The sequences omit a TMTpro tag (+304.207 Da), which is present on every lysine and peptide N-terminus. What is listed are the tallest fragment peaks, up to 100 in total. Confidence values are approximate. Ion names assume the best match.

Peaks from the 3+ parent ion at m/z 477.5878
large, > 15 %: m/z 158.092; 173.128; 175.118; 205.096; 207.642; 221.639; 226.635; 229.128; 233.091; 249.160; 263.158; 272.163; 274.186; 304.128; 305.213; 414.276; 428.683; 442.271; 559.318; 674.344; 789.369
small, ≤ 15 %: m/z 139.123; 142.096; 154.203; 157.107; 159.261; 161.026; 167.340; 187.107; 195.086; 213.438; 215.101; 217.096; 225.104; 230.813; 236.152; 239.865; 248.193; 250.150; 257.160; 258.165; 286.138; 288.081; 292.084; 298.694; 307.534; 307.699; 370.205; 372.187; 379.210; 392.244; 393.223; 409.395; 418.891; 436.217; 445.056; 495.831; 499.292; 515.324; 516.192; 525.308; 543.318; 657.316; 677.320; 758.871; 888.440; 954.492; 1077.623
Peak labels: 175.118 -> y1 +R; 274.186 -> y2 +V; 559.318 -> y5 +GLD; 674.344 -> y6 +D; 789.369 -> y7 +D; 888.440 -> y8 +V; 442.271 -> b1 +H; 221.639 -> b1^2; 543.318 -> b2 +T; 272.163 -> b2^2; 379.210 -> b4^2 +VD; 157.107 -> y1-18; 158.092 -> y1-17; 257.160 -> y2-17; 372.187 -> y3-17; 657.316 -> y6-17; 525.308 -> b2-18; 263.158 -> b2-18^2; 370.205 -> b4-18^2; 414.276 -> a1; 515.324 -> a2; 187.107 -> int VD-28; 215.101 -> int VD; 286.138 -> int DGL; 288.081 -> int DDG; 305.213 -> tag ion
Proposed sequence: HTVDDGLDVR
Confidence: 99%
Modifications: only the fixed ones
Chemical formula: C54[13C]7H100N16[15N]2O21
Share of listed intensity explained: 55%
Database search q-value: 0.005
Source protein: Cullin-associated NEDD8-dissociated protein 2 (Cand2, Q6ZQ73)
Location: 1077-1086
Measured neutral mass: 1429.742 Da

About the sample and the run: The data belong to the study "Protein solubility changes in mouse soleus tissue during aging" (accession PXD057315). Taxon: Mus musculus. The study examines how protein solubility changes in mouse soleus muscle during aging, profiling soluble and insoluble (insolubilome) protein fractions. Samples were multiplexed with 18-plex TMT, so each run holds a mix of conditions; the runs are basic pH reverse phase fractions of one TMT mix. Conditions of this sample: run type: fraction series; material: soleus muscle; fraction: 30. The proteins were cleaved with trypsin. Instrument: Orbitrap Exploris 480; fragmentation: HCD.